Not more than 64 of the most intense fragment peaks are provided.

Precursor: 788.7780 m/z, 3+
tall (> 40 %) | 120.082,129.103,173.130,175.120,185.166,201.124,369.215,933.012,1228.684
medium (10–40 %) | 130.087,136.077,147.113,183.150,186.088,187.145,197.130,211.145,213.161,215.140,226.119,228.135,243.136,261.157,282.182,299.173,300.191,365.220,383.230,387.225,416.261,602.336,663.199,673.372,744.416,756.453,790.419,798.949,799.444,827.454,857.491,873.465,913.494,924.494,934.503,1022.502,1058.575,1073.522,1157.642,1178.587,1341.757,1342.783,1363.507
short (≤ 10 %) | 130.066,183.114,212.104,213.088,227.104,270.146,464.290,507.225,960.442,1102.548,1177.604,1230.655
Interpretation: TVVSIPNGPSALAVK(cam)EAAWGLAR
Est. probability: 75%
Other possibilities: other (25%)
Precursor neutral mass: 2363.312 Da
Assignments:
- 175.120: y1
- 416.261: y4
- 602.336: y5
- 673.372: y6
- 744.416: y7
- 873.465: y8
- 1058.575: y9
- 1157.642: y10
- 1228.684: y11
- 1341.757: y12
- 798.949: y15^2
- 827.454: y16^2
- 933.012: y18^2
- 201.124: b2
- 300.191: b3
- 387.225: b4
- 790.419: y15-17^2
- 924.494: y18-17^2
- 183.114: b2-18
- 282.182: b3-18
- 369.215: b4-18
- 934.503: b10-18
- 173.130: a2
- 183.150: IP-28 internal
- 211.145: IP internal
- 212.104: PN internal
- 799.444: y15^2 isotope

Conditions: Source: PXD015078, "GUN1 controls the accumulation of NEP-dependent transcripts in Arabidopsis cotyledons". The analysed material came from Arabidopsis thaliana. Sample details: strain: Col-0; genotype: wild type; material: seedlings (cotyledons); treatment: none (no lincomycin); time: 6 days after sowing; extract: soluble protein fraction. Digestion: trypsin. Spectra were acquired on Q Exactive.